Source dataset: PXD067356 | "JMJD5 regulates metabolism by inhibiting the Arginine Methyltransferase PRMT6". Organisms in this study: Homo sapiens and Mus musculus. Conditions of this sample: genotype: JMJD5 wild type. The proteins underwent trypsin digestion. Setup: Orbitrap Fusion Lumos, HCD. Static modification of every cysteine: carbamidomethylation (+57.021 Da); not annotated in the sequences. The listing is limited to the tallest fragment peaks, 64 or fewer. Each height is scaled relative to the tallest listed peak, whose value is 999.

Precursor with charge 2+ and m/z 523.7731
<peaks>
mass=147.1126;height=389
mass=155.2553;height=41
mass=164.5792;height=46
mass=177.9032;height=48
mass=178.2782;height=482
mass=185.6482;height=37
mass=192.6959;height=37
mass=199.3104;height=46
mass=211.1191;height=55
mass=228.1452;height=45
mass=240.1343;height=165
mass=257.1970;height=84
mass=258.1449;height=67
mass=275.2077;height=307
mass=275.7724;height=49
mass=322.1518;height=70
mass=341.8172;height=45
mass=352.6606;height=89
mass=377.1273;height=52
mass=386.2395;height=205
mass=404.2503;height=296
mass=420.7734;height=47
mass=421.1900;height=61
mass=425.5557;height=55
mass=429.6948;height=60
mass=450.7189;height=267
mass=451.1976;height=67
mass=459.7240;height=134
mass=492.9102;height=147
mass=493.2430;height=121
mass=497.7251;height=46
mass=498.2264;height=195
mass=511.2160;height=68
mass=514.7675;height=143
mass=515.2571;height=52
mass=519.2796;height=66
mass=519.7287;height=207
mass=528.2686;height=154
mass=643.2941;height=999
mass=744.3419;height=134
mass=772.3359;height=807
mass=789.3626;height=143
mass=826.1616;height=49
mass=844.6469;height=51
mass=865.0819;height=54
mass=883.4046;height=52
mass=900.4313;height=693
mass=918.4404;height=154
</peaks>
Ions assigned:
y1 +K 147.1126
y2 +K 275.2077
y3 +E 404.2503
y4 +D 519.2796
b2 +AR 228.1452
b4 +YH 528.2686
b5 +D 643.2941
b5^2+ 322.1518
b6 +E 772.3359
b7 +K 900.4313
b7^2+ 450.7189
y2-H2O 257.1970
y3-H2O 386.2395
b2-NH3 211.1191
b7-NH3 883.4046
a6 744.3419
precursor-H2O^2+ 514.7675
precursor-NH3^2+ 515.2571
EK-H2O internal 240.1343
EK internal 258.1449
Assignment: ARYHDEKK, 0.99
PTMs: none | Elemental formula: C45H71N15O14 | Matched intensity: 66% | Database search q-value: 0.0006 | Measured neutral mass: 1045.532 Da